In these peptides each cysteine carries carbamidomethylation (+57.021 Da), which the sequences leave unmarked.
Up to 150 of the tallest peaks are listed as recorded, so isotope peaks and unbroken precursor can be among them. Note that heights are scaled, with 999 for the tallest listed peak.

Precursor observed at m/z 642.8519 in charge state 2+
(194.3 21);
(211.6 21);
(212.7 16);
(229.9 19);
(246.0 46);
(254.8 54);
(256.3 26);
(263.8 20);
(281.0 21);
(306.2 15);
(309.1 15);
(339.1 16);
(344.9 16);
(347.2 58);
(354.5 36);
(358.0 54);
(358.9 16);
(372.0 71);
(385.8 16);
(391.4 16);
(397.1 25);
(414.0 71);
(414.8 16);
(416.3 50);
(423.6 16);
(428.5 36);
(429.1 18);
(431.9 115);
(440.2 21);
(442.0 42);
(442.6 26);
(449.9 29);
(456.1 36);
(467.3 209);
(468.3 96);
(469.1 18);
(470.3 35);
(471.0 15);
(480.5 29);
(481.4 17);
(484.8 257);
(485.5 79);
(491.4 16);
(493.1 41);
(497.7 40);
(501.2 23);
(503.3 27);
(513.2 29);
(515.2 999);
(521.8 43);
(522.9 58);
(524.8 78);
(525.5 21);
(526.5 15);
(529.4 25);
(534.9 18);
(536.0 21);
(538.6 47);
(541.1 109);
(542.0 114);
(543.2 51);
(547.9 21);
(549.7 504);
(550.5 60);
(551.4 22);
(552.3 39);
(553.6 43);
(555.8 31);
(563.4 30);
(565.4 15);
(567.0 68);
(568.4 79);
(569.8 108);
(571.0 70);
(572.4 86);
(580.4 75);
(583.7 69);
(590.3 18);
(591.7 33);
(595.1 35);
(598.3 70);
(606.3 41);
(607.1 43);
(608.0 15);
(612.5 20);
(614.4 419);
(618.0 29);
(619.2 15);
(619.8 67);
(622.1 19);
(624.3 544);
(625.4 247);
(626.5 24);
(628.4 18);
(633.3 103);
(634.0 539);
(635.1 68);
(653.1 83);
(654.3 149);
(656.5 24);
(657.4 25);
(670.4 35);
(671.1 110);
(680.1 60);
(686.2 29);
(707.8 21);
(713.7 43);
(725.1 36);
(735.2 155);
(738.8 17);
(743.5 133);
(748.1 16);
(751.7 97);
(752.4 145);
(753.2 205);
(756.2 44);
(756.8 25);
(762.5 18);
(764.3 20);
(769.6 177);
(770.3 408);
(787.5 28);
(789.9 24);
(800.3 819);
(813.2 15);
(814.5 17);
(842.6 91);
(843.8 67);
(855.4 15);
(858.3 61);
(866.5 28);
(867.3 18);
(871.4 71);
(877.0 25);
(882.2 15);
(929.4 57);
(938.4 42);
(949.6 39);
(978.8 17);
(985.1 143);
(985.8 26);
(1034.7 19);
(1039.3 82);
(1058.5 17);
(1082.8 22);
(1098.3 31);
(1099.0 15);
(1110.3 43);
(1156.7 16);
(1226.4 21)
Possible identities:
  SVINAGEVPATAR: 99%
Modified residues: none
Formula: C54H93N17O19
Theoretical neutral mass: 1283.6834 Da
Mass error: +4.6 ppm
Share of listed intensity explained: 48%
Bond coverage: 9 of 12
Protein: DNA-directed RNA polymerase subunit beta' (rpoC, A0A2T5IJC0)
Location: 1106-1118
Protein's organism: Trichococcus patagoniensis
Observed mass: 1283.689 Da
Matched peaks: 246.0 = y2; 347.2 = y3; 397.1 = b4-NH3; 414.0 = b4; 414.8 = b4 isotope; 467.3 = b5-H2O; 515.2 = y5; 542.0 = b6; 543.2 = b6 isotope; 549.7 = y11 2+; 614.4 = y6; 634.0 = parent-H2O 2+; 653.1 = b7-H2O; 654.3 = b7-NH3; 671.1 = b7; 743.5 = y7; 752.4 = b8-H2O; 753.2 = b8-NH3; 770.3 = b8; 800.3 = y8; 871.4 = y9; 938.4 = b10; 985.1 = y10; 1039.3 = b11

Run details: The specimen is from Trichococcus patagoniensis. Digestion protease: trypsin. Peptides were fragmented with CID and the spectra were recorded on LTQ Orbitrap. Fragments were measured at unit resolution, so match them within 0.5 m/z.